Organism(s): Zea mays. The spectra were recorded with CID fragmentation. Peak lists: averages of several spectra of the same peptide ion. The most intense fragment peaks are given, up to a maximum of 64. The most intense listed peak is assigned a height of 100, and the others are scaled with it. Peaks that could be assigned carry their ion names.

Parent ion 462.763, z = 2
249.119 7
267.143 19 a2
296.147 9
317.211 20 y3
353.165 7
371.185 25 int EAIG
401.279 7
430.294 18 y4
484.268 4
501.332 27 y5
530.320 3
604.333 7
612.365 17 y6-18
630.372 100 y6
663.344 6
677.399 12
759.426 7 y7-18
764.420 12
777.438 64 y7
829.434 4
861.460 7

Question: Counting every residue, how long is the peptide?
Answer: Its length is 8 residues.

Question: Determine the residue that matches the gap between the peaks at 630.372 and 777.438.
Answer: Between the peaks lies a gap of 147.066, matching phenylalanine (F), for which the residue mass is 147.068.

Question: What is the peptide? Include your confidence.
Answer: FFEAIGIK (confident, 99%)

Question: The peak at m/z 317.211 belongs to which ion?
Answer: The ion at m/z 317.211 is y3, corresponding to the last 3 residues (GIK), charge 1+.

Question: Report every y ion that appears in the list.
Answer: y3, y4, y5, y6 and y7.